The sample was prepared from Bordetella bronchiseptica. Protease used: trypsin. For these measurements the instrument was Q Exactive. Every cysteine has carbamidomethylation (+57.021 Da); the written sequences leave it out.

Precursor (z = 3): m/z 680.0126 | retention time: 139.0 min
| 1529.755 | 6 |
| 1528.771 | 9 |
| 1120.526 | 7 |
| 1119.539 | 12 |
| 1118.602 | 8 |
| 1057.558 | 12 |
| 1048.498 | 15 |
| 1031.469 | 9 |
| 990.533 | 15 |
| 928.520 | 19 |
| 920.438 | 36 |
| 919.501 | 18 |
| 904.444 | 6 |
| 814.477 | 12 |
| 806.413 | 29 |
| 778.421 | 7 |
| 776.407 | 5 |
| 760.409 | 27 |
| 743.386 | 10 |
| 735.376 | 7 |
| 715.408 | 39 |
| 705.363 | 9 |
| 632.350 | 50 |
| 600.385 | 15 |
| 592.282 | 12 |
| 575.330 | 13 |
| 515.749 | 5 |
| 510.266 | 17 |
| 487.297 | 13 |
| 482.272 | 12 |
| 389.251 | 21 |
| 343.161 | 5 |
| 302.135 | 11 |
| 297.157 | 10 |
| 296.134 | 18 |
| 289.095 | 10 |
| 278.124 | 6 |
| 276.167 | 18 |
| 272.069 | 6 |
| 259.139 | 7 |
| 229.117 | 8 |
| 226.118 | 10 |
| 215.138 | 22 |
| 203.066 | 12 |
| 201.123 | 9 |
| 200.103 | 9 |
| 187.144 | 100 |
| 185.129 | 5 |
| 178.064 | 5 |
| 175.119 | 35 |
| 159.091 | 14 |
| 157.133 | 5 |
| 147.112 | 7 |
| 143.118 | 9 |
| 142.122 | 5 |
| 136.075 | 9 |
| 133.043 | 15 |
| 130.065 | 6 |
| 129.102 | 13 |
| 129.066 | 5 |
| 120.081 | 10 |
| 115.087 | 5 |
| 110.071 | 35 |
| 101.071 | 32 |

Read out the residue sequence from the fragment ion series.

Given a precursor m/z of 680.0126 and a charge of 3+, the neutral mass equals 2037.016 Da.

y ions in order from the C-terminus, measured from water plus a proton (19.018):
y1 175.119: +156.101 = R
y2 276.167: +101.048 = T
y3 389.251: +113.084 = L/I
y4 575.330: +186.079 = W
y5 632.350: +57.020 = G
y6 760.409: +128.059 = Q
y7 920.438: +160.029 = C(+57.02)
y8 1048.498: +128.060 = Q
y9 1119.539: +71.041 = A
y 1528.771: +409.232 = a gap (residues unknown)
Last y -> MH+ (whole peptide): 509.25 = a gap (residues unknown)

b ladder from the N-terminus, baseline proton = 1.007:
b2 215.138: +214.131 = possibly L/I + T (order not shown)
b 510.266: +295.128 = a gap (residues unknown)
b 735.376: +225.110 = possibly P + Q (order not shown)
b 806.413: +71.037 = A
b 919.501: +113.088 = L/I
b 990.533: +71.032 = A
b 1118.602: +128.069 = Q

The steps fix [gap 214.131][gap 295.128][gap 225.110]ALAQCQGWLTR, where a mass stands for residues that they leave open. Mass does not tell L from I, so L stands for either.

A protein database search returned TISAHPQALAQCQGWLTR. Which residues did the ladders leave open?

214.131 Da is TI, whose residues add up to 214.132.
295.128 Da is SAH, whose residues add up to 295.128.
225.110 Da is PQ, whose residues add up to 225.111.
Whole peptide: calculated 2037.021 Da, measured 2037.016.

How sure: 0.99
What each peak is:
mz,ion
101.071,imm Q
110.071,imm H
133.043,imm C(cam)
157.133,internal-AL-CO
159.091,imm W
175.119,y1
185.129,internal-AL
187.144,a2
200.103,internal-QA
201.123,internal-IS
215.138,b2
226.118,internal-PQ
259.139,y2-NH3
276.167,y2
278.124,internal-SAH-H2O
289.095,internal-QC
296.134,internal-SAH
297.157,internal-PQA
389.251,y3
482.272,a5
510.266,b5
515.749,y8-H2O++
575.330,y4
632.350,y5
735.376,b7
743.386,y6-NH3
760.409,y6
778.421,a8
806.413,b8
919.501,b9
920.438,y7
990.533,b10
1031.469,y8-NH3
1048.498,y8
1118.602,b11
1119.539,y9
1528.771,y13